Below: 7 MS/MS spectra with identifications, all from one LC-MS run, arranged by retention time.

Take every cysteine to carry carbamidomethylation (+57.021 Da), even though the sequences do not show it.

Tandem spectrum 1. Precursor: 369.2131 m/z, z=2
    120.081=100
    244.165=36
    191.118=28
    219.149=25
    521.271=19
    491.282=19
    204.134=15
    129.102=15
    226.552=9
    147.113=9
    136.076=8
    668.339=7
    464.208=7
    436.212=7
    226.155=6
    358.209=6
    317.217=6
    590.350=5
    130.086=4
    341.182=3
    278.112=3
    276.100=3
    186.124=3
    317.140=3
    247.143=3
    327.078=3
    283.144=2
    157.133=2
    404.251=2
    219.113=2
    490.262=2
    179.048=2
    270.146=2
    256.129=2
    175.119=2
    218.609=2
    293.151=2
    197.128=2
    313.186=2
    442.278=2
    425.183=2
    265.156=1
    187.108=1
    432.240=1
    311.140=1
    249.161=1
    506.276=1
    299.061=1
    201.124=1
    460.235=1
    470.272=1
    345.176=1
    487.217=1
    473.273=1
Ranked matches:
1. FVSSIGK 99%
Theoretical neutral mass: 736.4119 Da
Bond coverage: 6 of 6
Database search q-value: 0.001
Matched peaks:
    120.081=100 = imm(F)
    244.165=36 = ?
    191.118=28 = ?
    219.149=25 = a2
    521.271=19 = ?
    491.282=19 = y5
    204.134=15 = y2
    129.102=15 = y1-H2O
    226.552=9 = ?
    147.113=9 = y1
    136.076=8 = ?
    668.339=7 = ?
    464.208=7 = ?
    436.212=7 = ?
    226.155=6 = ?
    358.209=6 = ?
    317.217=6 = y3
    590.350=5 = y6
    130.086=4 = y1-NH3
    341.182=3 = ?
    278.112=3 = ?
    276.100=3 = ?
    186.124=3 = y2-H2O
    317.140=3 = ?
    247.143=3 = b2
    327.078=3 = ?
    283.144=2 = ?
    157.133=2 = ?
    404.251=2 = y4
    219.113=2 = ?
    490.262=2 = ?
    179.048=2 = ?
    270.146=2 = ?
    256.129=2 = ?
    175.119=2 = ?
    218.609=2 = ?
    293.151=2 = ?
    197.128=2 = ?
    313.186=2 = ?
    442.278=2 = ?
    425.183=2 = ?
    265.156=1 = ?
    187.108=1 = y2-NH3
    432.240=1 = ?
    311.140=1 = ?
    249.161=1 = ?
    506.276=1 = ?
    299.061=1 = ?
    201.124=1 = int. SI
    460.235=1 = ?
    470.272=1 = ?
    345.176=1 = int. SSIG
    487.217=1 = ?
    473.273=1 = y5-H2O

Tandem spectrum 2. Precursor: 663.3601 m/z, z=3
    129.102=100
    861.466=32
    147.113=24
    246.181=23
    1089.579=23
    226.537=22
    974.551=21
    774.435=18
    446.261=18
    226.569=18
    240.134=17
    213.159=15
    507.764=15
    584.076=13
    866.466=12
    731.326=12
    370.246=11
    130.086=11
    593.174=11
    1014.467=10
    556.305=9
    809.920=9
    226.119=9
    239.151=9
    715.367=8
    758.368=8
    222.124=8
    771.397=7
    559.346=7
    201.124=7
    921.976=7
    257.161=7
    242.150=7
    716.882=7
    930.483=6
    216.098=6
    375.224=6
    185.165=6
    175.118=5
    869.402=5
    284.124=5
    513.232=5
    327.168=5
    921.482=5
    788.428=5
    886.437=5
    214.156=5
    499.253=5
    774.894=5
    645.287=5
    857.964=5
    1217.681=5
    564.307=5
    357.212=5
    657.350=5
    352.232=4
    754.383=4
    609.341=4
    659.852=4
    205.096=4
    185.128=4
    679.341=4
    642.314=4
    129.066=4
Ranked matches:
1. KQIADTNKDLSSQIAEVK 99%
Theoretical neutral mass: 1987.0586 Da
Bond coverage: 15 of 17
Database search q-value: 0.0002
Matched peaks:
    129.102=100 = y1-H2O
    861.466=32 = y8
    147.113=24 = y1
    246.181=23 = y2
    1089.579=23 = y10
    226.537=22 = ?
    974.551=21 = y9
    774.435=18 = y7
    446.261=18 = y4
    226.569=18 = ?
    240.134=17 = b2-NH3
    213.159=15 = ?
    507.764=15 = b9²⁺
    584.076=13 = ?
    866.466=12 = y16²⁺
    731.326=12 = ?
    370.246=11 = b3
    130.086=11 = y1-NH3
    593.174=11 = ?
    1014.467=10 = ?
    556.305=9 = b5
    809.920=9 = y15²⁺
    226.119=9 = ?
    239.151=9 = b2-H2O
    715.367=8 = b13²⁺
    758.368=8 = ?
    222.124=8 = ?
    771.397=7 = b7
    559.346=7 = y5
    201.124=7 = int. LS
    921.976=7 = y17-NH3²⁺
    257.161=7 = b2
    242.150=7 = int. QI
    716.882=7 = y13²⁺
    930.483=6 = y17²⁺
    216.098=6 = int. TN
    375.224=6 = y3
    185.165=6 = ?
    175.118=5 = ?
    869.402=5 = ?
    284.124=5 = ?
    513.232=5 = ?
    327.168=5 = ?
    921.482=5 = b17²⁺
    788.428=5 = ?
    886.437=5 = ?
    214.156=5 = int. QI-CO
    499.253=5 = b9-NH3²⁺
    774.894=5 = ?
    645.287=5 = ?
    857.964=5 = ?
    1217.681=5 = y11
    564.307=5 = b10²⁺
    357.212=5 = y3-H2O
    657.350=5 = b6
    352.232=4 = b3-H2O
    754.383=4 = b7-NH3
    609.341=4 = y11²⁺
    659.852=4 = ?
    205.096=4 = ?
    185.128=4 = int. IA
    679.341=4 = ?
    642.314=4 = ?
    129.066=4 = ?

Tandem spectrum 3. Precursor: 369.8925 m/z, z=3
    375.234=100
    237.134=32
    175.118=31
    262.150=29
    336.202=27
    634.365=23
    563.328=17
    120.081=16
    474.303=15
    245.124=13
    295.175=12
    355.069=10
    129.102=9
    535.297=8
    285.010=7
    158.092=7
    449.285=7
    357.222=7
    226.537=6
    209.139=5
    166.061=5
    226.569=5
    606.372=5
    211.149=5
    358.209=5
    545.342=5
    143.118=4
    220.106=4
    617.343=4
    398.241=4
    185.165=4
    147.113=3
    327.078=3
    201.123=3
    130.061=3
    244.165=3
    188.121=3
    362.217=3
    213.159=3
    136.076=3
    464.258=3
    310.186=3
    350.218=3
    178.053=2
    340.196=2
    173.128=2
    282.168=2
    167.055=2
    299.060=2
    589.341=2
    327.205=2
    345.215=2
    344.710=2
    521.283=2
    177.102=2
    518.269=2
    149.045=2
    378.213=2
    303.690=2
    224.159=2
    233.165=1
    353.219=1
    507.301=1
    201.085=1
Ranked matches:
1. VHVLNAVLSR 99%
Theoretical neutral mass: 1106.6560 Da
Bond coverage: 8 of 9
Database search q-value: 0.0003
Matched peaks:
    375.234=100 = y3
    237.134=32 = b2
    175.118=31 = y1
    262.150=29 = y2
    336.202=27 = b3
    634.365=23 = b6
    563.328=17 = b5
    120.081=16 = ?
    474.303=15 = y4
    245.124=13 = y2-NH3
    295.175=12 = ?
    355.069=10 = ?
    129.102=9 = ?
    535.297=8 = ?
    285.010=7 = ?
    158.092=7 = y1-NH3
    449.285=7 = b4
    357.222=7 = y3-H2O
    226.537=6 = ?
    209.139=5 = a2
    166.061=5 = ?
    226.569=5 = ?
    606.372=5 = a6
    211.149=5 = ?
    358.209=5 = y3-NH3
    545.342=5 = y5
    143.118=4 = ?
    220.106=4 = ?
    617.343=4 = b6-NH3
    398.241=4 = int. VLNA
    185.165=4 = int. VL-CO
    147.113=3 = ?
    327.078=3 = ?
    201.123=3 = int. LS
    130.061=3 = ?
    244.165=3 = ?
    188.121=3 = y3²⁺
    362.217=3 = ?
    213.159=3 = int. VL
    136.076=3 = ?
    464.258=3 = int. HVLN
    310.186=3 = ?
    350.218=3 = int. HVL
    178.053=2 = ?
    340.196=2 = ?
    173.128=2 = int. LS-CO
    282.168=2 = b5²⁺
    167.055=2 = ?
    299.060=2 = ?
    589.341=2 = ?
    327.205=2 = int. VLN
    345.215=2 = ?
    344.710=2 = ?
    521.283=2 = ?
    177.102=2 = ?
    518.269=2 = ?
    149.045=2 = ?
    378.213=2 = ?
    303.690=2 = ?
    224.159=2 = ?
    233.165=1 = ?
    353.219=1 = ?
    507.301=1 = ?
    201.085=1 = ?

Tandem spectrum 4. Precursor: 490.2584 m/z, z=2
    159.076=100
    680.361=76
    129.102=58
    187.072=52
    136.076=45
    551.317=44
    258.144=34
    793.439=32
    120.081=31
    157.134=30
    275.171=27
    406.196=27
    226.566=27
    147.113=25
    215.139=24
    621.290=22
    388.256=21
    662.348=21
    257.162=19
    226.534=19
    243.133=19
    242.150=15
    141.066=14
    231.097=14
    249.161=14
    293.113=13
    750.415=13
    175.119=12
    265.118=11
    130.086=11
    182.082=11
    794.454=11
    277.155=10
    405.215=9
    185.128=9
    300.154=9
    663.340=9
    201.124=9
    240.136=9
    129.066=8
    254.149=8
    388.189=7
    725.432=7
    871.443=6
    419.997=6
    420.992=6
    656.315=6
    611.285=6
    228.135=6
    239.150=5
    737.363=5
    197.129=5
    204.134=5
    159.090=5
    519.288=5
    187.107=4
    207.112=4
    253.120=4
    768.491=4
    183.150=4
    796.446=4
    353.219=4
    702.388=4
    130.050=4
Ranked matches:
1. DAIEYLQK 99%
Theoretical neutral mass: 978.5022 Da
Bond coverage: 6 of 7
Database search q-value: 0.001
Matched peaks:
    159.076=100 = a2
    680.361=76 = y5
    129.102=58 = y1-H2O
    187.072=52 = b2
    136.076=45 = imm(Y)
    551.317=44 = y4
    258.144=34 = y2-NH3
    793.439=32 = y6
    120.081=31 = ?
    157.134=30 = int. AI-CO
    275.171=27 = y2
    406.196=27 = int. IEY
    226.566=27 = ?
    147.113=25 = y1
    215.139=24 = int. IE-CO
    621.290=22 = ?
    388.256=21 = y3
    662.348=21 = y5-H2O
    257.162=19 = y2-H2O
    226.534=19 = ?
    243.133=19 = int. IE
    242.150=15 = int. LQ
    141.066=14 = ?
    231.097=14 = ?
    249.161=14 = int. YL-CO
    293.113=13 = int. EY
    750.415=13 = ?
    175.119=12 = ?
    265.118=11 = int. EY-CO
    130.086=11 = y1-NH3
    182.082=11 = ?
    794.454=11 = ?
    277.155=10 = int. YL
    405.215=9 = int. YLQ
    185.128=9 = int. AI
    300.154=9 = b3
    663.340=9 = y5-NH3
    201.124=9 = ?
    240.136=9 = ?
    129.066=8 = ?
    254.149=8 = ?
    388.189=7 = int. IEY-H2O
    725.432=7 = ?
    871.443=6 = ?
    419.997=6 = ?
    420.992=6 = ?
    656.315=6 = ?
    611.285=6 = ?
    228.135=6 = ?
    239.150=5 = ?
    737.363=5 = ?
    197.129=5 = ?
    204.134=5 = ?
    159.090=5 = ?
    519.288=5 = ?
    187.107=4 = ?
    207.112=4 = ?
    253.120=4 = ?
    768.491=4 = ?
    183.150=4 = ?
    796.446=4 = ?
    353.219=4 = ?
    702.388=4 = ?
    130.050=4 = ?

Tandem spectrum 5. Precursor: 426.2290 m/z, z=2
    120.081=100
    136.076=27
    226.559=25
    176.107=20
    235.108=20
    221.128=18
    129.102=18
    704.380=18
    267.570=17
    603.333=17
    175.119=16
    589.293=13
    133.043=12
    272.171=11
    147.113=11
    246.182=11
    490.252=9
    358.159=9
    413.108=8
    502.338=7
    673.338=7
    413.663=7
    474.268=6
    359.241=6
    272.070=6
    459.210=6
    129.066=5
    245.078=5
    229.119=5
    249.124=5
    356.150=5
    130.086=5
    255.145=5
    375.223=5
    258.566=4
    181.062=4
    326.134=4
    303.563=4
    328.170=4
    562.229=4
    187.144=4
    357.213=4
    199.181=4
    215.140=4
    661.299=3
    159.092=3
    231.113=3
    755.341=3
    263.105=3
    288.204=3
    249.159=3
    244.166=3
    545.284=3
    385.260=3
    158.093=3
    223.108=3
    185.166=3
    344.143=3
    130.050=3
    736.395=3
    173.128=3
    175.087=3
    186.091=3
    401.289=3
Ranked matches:
1. FTLDEVK 99%
Theoretical neutral mass: 850.4436 Da
Bond coverage: 6 of 6
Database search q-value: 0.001
Matched peaks:
    120.081=100 = imm(F)
    136.076=27 = ?
    226.559=25 = ?
    176.107=20 = ?
    235.108=20 = ?
    221.128=18 = a2
    129.102=18 = y1-H2O
    704.380=18 = y6
    267.570=17 = ?
    603.333=17 = y5
    175.119=16 = ?
    589.293=13 = ?
    133.043=12 = ?
    272.171=11 = ?
    147.113=11 = y1
    246.182=11 = y2
    490.252=9 = y4
    358.159=9 = int. LDE
    413.108=8 = ?
    502.338=7 = ?
    673.338=7 = ?
    413.663=7 = ?
    474.268=6 = ?
    359.241=6 = ?
    272.070=6 = ?
    459.210=6 = int. TLDE
    129.066=5 = ?
    245.078=5 = ?
    229.119=5 = ?
    249.124=5 = b2
    356.150=5 = ?
    130.086=5 = y1-NH3
    255.145=5 = ?
    375.223=5 = y3
    258.566=4 = ?
    181.062=4 = ?
    326.134=4 = int. DEV-H2O
    303.563=4 = ?
    328.170=4 = ?
    562.229=4 = ?
    187.144=4 = ?
    357.213=4 = y3-H2O
    199.181=4 = ?
    215.140=4 = ?
    661.299=3 = ?
    159.092=3 = ?
    231.113=3 = b2-H2O
    755.341=3 = ?
    263.105=3 = ?
    288.204=3 = ?
    249.159=3 = ?
    244.166=3 = ?
    545.284=3 = ?
    385.260=3 = ?
    158.093=3 = ?
    223.108=3 = ?
    185.166=3 = ?
    344.143=3 = int. DEV
    130.050=3 = ?
    736.395=3 = ?
    173.128=3 = ?
    175.087=3 = ?
    186.091=3 = ?
    401.289=3 = ?

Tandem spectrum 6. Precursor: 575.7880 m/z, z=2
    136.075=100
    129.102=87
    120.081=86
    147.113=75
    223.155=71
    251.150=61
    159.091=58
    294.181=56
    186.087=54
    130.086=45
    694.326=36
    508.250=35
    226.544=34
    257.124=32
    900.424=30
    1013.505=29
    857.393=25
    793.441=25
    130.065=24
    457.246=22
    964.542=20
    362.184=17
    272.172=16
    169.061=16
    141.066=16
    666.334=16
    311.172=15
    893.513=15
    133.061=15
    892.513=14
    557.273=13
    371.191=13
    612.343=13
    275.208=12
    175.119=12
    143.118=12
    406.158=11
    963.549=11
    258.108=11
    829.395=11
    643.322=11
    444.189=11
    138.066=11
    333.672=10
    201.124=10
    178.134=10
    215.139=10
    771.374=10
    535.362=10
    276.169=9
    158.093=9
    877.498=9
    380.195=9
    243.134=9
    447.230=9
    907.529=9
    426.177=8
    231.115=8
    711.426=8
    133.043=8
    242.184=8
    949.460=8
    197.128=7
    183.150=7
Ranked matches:
1. HLEQWYFK 99%
Theoretical neutral mass: 1149.5607 Da
Bond coverage: 7 of 7
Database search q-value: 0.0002
Matched peaks:
    136.075=100 = imm(Y)
    129.102=87 = y1-H2O
    120.081=86 = imm(F)
    147.113=75 = y1
    223.155=71 = a2
    251.150=61 = b2
    159.091=58 = imm(W)
    294.181=56 = y2
    186.087=54 = ?
    130.086=45 = y1-NH3
    694.326=36 = b5
    508.250=35 = b4
    226.544=34 = ?
    257.124=32 = ?
    900.424=30 = y6
    1013.505=29 = y7
    857.393=25 = b6
    793.441=25 = ?
    130.065=24 = ?
    457.246=22 = y3
    964.542=20 = ?
    362.184=17 = b3-H2O
    272.172=16 = ?
    169.061=16 = ?
    141.066=16 = ?
    666.334=16 = a5
    311.172=15 = ?
    893.513=15 = ?
    133.061=15 = ?
    892.513=14 = ?
    557.273=13 = int. LEQW
    371.191=13 = int. LEQ
    612.343=13 = ?
    275.208=12 = ?
    175.119=12 = ?
    143.118=12 = ?
    406.158=11 = ?
    963.549=11 = ?
    258.108=11 = int. EQ
    829.395=11 = a6
    643.322=11 = y4
    444.189=11 = int. EQW
    138.066=11 = ?
    333.672=10 = ?
    201.124=10 = ?
    178.134=10 = ?
    215.139=10 = int. LE-CO
    771.374=10 = y5
    535.362=10 = ?
    276.169=9 = y2-H2O
    158.093=9 = ?
    877.498=9 = ?
    380.195=9 = b3
    243.134=9 = int. LE
    447.230=9 = ?
    907.529=9 = ?
    426.177=8 = int. EQW-H2O
    231.115=8 = ?
    711.426=8 = ?
    133.043=8 = ?
    242.184=8 = ?
    949.460=8 = ?
    197.128=7 = ?
    183.150=7 = ?

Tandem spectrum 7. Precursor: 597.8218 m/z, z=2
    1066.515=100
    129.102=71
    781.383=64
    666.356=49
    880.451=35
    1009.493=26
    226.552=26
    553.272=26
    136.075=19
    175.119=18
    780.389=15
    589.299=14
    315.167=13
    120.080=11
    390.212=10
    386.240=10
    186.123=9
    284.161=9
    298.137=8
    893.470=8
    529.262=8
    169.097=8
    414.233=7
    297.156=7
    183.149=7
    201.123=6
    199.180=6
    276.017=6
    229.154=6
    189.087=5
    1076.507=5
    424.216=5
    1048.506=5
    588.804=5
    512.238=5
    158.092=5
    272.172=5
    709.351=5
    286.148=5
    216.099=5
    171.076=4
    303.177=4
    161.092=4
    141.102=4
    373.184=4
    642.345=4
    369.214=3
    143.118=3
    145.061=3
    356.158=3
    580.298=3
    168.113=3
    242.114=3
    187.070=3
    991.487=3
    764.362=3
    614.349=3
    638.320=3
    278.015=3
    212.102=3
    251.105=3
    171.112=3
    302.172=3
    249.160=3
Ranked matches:
1. TSLLAADVNYK 90%
Theoretical neutral mass: 1193.6292 Da
Bond coverage: 6 of 10
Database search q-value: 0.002
Matched peaks:
    1066.515=100 = ?
    129.102=71 = y1-H2O
    781.383=64 = ?
    666.356=49 = ?
    880.451=35 = ?
    1009.493=26 = ?
    226.552=26 = ?
    553.272=26 = ?
    136.075=19 = imm(Y)
    175.119=18 = ?
    780.389=15 = y7
    589.299=14 = ?
    315.167=13 = ?
    120.080=11 = ?
    390.212=10 = ?
    386.240=10 = ?
    186.123=9 = ?
    284.161=9 = b3-H2O
    298.137=8 = ?
    893.470=8 = y8
    529.262=8 = ?
    169.097=8 = ?
    414.233=7 = ?
    297.156=7 = ?
    183.149=7 = ?
    201.123=6 = ?
    199.180=6 = ?
    276.017=6 = ?
    229.154=6 = ?
    189.087=5 = b2
    1076.507=5 = ?
    424.216=5 = y3
    1048.506=5 = ?
    588.804=5 = ?
    512.238=5 = ?
    158.092=5 = ?
    272.172=5 = ?
    709.351=5 = y6
    286.148=5 = ?
    216.099=5 = ?
    171.076=4 = b2-H2O
    303.177=4 = ?
    161.092=4 = a2
    141.102=4 = ?
    373.184=4 = ?
    642.345=4 = ?
    369.214=3 = ?
    143.118=3 = ?
    145.061=3 = ?
    356.158=3 = ?
    580.298=3 = ?
    168.113=3 = ?
    242.114=3 = ?
    187.070=3 = ?
    991.487=3 = ?
    764.362=3 = ?
    614.349=3 = ?
    638.320=3 = y5
    278.015=3 = ?
    212.102=3 = ?
    251.105=3 = ?
    171.112=3 = ?
    302.172=3 = b3
    249.160=3 = ?

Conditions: Source organism: Fervidobacterium changbaicum. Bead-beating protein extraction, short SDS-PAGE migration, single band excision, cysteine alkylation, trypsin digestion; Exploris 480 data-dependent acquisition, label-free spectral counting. Recorded for this sample: strain: CBS-1; genome: CP026721. The enzyme used for digestion was trypsin. Measured on Orbitrap Exploris 480.